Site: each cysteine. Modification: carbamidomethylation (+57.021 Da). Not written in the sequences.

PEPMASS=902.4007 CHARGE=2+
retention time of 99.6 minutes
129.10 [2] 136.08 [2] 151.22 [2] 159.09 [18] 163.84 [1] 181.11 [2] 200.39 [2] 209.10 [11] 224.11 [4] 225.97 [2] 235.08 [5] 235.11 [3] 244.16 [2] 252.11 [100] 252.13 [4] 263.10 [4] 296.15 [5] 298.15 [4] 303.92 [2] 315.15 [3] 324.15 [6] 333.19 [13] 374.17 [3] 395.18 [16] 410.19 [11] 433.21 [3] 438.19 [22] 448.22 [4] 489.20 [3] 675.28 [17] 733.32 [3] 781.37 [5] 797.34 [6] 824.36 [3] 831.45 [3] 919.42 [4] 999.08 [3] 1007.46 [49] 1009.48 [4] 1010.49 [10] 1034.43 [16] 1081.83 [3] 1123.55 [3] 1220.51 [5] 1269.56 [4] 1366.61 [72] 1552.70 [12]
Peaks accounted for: y2+ +WK (333.19), y3+ +D (448.22), y5+ +FW (781.37), y7+ +PE (1007.46), y9+ +FD (1269.56), y10+ +P (1366.61), y11+ +W (1552.70), b2+ +[+43.0058]-AH (252.11), b3+ +W (438.19), b6+ +PFD (797.34), y1-H2O+ (129.10), a2+ (224.11), a3+ (410.19), int(FD-CO) (235.11), int(FD) (263.10), int(HW-CO) (296.15), int(HW) (324.15), int(PEF) (374.17), int(FDPE) (489.20), int(PEFWD) (675.28), int(PFDPEF) (733.32), imm W (159.09)
Proposed sequence: [+43.0058]-AHWPFDPEFWDWK
Probability: 99%
Mods: carbamylation on the N-terminus; Formula: C90H106N20O21; Calculated monoisotopic mass: 1802.7841 Da; Precursor mass error: +1.5 ppm; Bond coverage: 7 of 12; Species: Homo sapiens; Observed mass: 1802.787 Da; Order not fixed by the main ion series: A1-H2, F5-D6, P7-E8, F9-W10, W12-K13

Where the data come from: In terms of species, the sample is from Homo sapiens. Recorded for this sample: strain: U2OS; treatment: hydroxyurea; time: 2 h; extract: His10-SUMO-2 conjugate purification (denaturing). Proteolytic enzyme: trypsin. The fragmentation method was HCD.